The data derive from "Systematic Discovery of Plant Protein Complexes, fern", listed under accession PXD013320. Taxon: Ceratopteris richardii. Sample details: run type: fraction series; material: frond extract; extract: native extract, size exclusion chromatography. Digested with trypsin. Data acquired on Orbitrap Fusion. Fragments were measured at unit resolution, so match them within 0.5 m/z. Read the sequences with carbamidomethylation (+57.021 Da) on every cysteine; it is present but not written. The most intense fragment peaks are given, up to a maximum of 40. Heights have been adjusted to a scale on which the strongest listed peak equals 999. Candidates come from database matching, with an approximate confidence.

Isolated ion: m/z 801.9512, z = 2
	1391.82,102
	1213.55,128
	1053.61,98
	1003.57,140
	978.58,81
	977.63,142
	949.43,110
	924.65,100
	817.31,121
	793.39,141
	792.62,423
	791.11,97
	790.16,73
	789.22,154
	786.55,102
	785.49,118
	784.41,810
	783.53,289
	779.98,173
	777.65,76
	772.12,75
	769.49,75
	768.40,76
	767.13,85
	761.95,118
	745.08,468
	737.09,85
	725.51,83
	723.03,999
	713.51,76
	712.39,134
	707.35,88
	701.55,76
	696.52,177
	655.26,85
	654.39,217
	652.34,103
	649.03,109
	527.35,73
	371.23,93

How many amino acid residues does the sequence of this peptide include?
It contains 15 residues.

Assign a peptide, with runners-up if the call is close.
NPPIQEVINAGVVPR 99%

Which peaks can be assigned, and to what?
[(745.08, "y14²⁺"), (792.62, "parent-H2O²⁺"), (696.52, "y13²⁺"), (712.39, "y7"), (1391.82, "y13"), (924.65, "y9"), (1053.61, "y10"), (371.23, "y3"), (713.51, "y7 M+1"), (527.35, "y5")]

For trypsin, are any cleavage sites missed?
The peptide contains none.